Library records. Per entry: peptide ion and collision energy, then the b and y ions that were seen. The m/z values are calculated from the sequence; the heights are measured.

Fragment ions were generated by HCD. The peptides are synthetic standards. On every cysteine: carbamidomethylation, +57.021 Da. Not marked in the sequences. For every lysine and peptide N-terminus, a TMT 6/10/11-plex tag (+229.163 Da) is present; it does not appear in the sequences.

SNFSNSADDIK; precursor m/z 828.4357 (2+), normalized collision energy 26
317.202	11	b1
376.276	31	y1
431.245	11	b2
489.360	100	y2
578.314	12	b3
604.387	48	y3
665.346	8	b4
719.414	6	y4
779.389	9	b5
790.451	6	y5
866.421	6	b6
877.483	8	y6
937.458	5	b7
991.526	7	y7
1052.485	35	b8
1078.558	10	y8
1167.512	63	b9
1280.596	12	b10
1339.669	5	y10

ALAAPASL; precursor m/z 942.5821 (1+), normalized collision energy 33
219.134	2	y2
290.171	1	y3
301.207	21	b1
387.224	11	y4
414.291	35	b2
458.261	4	y5
485.328	90	b3
556.366	100	b4
653.418	3	b5
724.456	9	b6
811.488	6	b7

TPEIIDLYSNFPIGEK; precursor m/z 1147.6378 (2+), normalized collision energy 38
331.218	80	b1
376.276	48	y1
428.271	2	b2
505.318	11	y2
557.313	54	b3
562.340	62	y3
670.397	40	b4
675.424	6	y4
772.477	100	y5
783.481	17	b5
898.508	62	b6
919.545	24	y6
1011.592	19	b7
1033.588	9	y7
1120.620	18	y8
1174.656	10	b8
1261.688	4	b9
1283.683	12	y9
1375.731	9	b10
1396.767	11	y10
1511.794	5	y11
1522.799	5	b11